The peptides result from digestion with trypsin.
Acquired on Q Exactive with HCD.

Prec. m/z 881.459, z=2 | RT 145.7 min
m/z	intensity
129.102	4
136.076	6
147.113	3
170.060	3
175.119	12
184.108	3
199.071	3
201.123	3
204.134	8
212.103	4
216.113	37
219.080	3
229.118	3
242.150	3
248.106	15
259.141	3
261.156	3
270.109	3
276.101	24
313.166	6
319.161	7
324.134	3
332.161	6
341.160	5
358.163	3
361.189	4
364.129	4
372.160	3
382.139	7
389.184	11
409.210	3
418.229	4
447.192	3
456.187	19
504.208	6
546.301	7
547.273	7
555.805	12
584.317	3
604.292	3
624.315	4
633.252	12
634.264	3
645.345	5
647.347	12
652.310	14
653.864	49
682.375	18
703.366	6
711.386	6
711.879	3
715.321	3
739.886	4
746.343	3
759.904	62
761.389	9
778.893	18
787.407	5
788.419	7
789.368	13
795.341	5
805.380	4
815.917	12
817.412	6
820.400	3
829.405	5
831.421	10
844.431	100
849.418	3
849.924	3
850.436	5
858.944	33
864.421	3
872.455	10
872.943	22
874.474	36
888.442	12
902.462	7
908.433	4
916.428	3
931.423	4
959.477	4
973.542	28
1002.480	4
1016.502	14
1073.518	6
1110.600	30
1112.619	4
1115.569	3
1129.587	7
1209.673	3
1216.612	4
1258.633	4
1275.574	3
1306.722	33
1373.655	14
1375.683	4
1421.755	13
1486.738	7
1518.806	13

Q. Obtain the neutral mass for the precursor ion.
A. 1760.903 Da [(m/z − 1.00728) × 2].

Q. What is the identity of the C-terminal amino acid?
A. Arginine (R)

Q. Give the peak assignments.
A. {"175.119": "y1", "546.301": "y6", "647.347": "y7", "874.474": "y9", "973.542": "y10", "1110.600": "y11", "555.805": "y11++", "1209.673": "y12", "1306.722": "y13", "653.864": "y13++", "1421.755": "y14", "711.386": "y14++", "1518.806": "y15", "759.904": "y15++", "341.160": "b2", "456.187": "b3", "652.310": "b5", "789.368": "b6", "888.442": "b7", "1002.480": "b8", "1115.569": "b9", "1216.612": "b10", "1486.738": "b14", "259.141": "y2-NH3", "645.345": "y13-NH3++", "216.113": "a1", "313.166": "a2", "624.315": "a5", "872.455": "precursor-H2O++", "872.943": "precursor-NH3++", "201.123": "int VT", "409.210": "int PDPV"}

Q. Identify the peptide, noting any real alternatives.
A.
1. (cam)-WPDPVHVNITGGGVTR (85%)

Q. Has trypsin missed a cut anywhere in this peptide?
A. None present.

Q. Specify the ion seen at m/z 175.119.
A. mz=175.119; ion=y1; description=the last residue (R), charge 1+

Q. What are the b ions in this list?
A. b2, b3, b5, b6, b7, b8, b9, b10 and b14.